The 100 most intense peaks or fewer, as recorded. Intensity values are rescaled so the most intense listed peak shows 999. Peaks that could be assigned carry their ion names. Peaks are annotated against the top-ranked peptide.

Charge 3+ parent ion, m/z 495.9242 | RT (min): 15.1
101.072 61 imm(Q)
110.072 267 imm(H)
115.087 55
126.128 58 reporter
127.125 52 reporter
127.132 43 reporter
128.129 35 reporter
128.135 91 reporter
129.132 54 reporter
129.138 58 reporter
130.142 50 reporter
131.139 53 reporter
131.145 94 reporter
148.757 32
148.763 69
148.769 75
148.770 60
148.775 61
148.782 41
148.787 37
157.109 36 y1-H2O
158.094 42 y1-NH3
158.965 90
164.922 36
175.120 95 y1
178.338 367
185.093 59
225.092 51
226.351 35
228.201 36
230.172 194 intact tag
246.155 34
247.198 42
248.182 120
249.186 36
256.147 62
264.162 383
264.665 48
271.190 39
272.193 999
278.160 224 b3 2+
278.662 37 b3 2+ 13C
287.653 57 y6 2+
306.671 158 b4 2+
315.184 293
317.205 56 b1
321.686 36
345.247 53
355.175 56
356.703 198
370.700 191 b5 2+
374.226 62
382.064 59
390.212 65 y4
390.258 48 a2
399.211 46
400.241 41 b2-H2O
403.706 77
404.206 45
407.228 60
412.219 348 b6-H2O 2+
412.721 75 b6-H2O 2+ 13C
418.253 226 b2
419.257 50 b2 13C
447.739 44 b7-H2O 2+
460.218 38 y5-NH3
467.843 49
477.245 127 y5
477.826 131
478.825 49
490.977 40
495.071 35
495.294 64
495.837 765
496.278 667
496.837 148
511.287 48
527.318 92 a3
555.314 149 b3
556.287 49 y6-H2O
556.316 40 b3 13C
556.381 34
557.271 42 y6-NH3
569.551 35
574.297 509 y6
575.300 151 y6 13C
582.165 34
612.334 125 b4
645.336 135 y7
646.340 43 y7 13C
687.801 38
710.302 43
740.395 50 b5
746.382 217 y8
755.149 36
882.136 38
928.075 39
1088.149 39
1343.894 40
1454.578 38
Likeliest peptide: [+229.1629]-STHGQTAPSTGGR (99%)
Formula: C57[13C]4H101N20[15N]O22; Explained intensity: 43%; Cleavages seen: 10 of 12; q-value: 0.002; Observed mass: 1484.751 Da

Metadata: The study's record names Homo sapiens and Rattus norvegicus. Digest: trypsin. Acquisition details: instrument Orbitrap Fusion Lumos, fragmentation HCD.